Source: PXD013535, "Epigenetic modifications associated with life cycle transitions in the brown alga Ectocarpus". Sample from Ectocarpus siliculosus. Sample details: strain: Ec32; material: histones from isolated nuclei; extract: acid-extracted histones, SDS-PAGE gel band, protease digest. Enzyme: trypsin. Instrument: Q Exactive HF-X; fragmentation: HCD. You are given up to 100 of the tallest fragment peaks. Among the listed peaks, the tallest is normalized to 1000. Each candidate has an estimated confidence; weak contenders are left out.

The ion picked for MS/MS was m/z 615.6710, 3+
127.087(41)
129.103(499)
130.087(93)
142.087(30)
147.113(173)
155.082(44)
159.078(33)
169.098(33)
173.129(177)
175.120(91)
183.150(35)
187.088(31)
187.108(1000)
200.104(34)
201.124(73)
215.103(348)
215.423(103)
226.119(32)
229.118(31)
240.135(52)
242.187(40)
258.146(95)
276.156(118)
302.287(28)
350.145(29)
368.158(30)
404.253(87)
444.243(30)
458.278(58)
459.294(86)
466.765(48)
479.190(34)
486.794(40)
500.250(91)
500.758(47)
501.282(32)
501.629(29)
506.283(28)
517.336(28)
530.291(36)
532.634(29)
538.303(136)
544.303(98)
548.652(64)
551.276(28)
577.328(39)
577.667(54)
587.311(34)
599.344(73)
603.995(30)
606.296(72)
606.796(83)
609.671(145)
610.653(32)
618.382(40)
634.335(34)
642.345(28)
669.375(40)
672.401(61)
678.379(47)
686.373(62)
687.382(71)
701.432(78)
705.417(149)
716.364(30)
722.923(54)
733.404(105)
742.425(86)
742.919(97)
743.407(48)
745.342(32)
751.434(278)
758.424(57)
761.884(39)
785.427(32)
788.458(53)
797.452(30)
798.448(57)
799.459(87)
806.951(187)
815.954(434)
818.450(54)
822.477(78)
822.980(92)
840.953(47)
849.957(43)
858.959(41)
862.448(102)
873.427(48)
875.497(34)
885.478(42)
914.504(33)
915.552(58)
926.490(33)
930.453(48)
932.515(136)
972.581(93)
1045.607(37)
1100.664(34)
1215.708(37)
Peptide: DVEGTKDKGPLSTLKEK - very strong, 99%
Mods: none
Elemental formula: C79H137N21O29
Calculated monoisotopic mass: 1843.9891 Da
Mass error: +1.1 ppm
Matched intensity: 63%
Cleavages seen: 15 of 16
From protein: Plastid lipid-associated protein/fibrillin conserved domain-containing protein (Esi_0033_0059, D7FXJ9)
Protein positions: 225-241
Protein's organism: Ectocarpus siliculosus
Observed mass: 1843.991 Da
Fragment assignments:
mz,ion
147.11,y1
276.16,y2
404.25,y3
517.34,y4
618.38,y5
705.42,y6
915.55,y8
458.28,y8^2
972.58,y9
486.79,y9^2
1100.66,y10
1215.71,y11
672.40,y12^2
722.92,y13^2
751.43,y14^2
815.95,y15^2
544.30,y15^3
577.33,y16^3
215.10,b2
745.34,b7
873.43,b8
930.45,b9
785.43,b15^2
849.96,b16^2
129.10,y1-H2O
130.09,y1-NH3
258.15,y2-H2O
599.34,y11-H2O^2
742.43,y14-H2O^2
742.92,y14-NH3^2
806.95,y15-H2O^2
840.95,b16-H2O^2
187.11,a2
609.67,prec-H2O^3
127.09,GP-CO internal
155.08,GP internal
159.08,GT internal
173.13,LS-CO internal
201.12,LS internal
229.12,VE internal
242.19,LK internal
577.67,y16^3 isotope